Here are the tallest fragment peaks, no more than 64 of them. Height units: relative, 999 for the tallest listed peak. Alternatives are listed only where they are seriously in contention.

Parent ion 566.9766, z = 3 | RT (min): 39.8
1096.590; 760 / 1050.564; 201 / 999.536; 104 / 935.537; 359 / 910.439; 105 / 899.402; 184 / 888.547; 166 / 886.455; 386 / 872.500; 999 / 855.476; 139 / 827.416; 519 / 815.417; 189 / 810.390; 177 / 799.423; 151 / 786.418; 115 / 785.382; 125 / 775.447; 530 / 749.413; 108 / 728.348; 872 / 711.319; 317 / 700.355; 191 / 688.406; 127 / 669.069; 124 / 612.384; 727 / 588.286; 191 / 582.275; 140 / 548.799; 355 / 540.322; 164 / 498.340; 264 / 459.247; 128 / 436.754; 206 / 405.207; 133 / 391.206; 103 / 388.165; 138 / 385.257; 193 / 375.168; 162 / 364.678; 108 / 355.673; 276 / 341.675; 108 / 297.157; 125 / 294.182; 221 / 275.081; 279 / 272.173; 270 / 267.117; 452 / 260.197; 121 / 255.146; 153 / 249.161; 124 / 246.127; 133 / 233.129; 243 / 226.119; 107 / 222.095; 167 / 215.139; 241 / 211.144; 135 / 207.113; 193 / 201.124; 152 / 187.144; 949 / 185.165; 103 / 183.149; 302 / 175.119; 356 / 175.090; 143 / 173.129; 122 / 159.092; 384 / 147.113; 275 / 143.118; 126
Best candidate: QQRWEVPYNLLPR
Confidence: 99%
PTMs: none; Molecular formula: C78H119N23O20; Monoisotopic mass: 1697.9002 Da; Mass error: +4.6 ppm; Intensity explained: 47%; Bond coverage: 8 of 12; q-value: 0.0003
Annotated peaks:
ion	m/z
y1	175.119
y2	272.173
y3	385.257
y4	498.340
y5	612.384
y6	775.447
y7	872.500
y7 2+	436.754
b5	728.348
b5 2+	364.678
b6	827.416
y2-NH3	255.146
y7-NH3	855.476
b4-NH3	582.275
b5-NH3	711.319
b5-H2O 2+	355.673
b6-NH3	810.390
b6-H2O 2+	405.207
a5	700.355
a6	799.423
LP-CO internal	183.149
LP internal	211.144
PYN internal	375.168
imm(W)	159.092

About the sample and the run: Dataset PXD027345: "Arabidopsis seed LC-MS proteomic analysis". Sample: Arabidopsis thaliana. Sample conditions: strain: Columbia-0; material: germinating seeds; genotype: wild type; extract: total protein, chloroform/methanol precipitation, tryptic digest. Digestion enzyme: trypsin. Instrument = Q Exactive HF; fragmentation = HCD.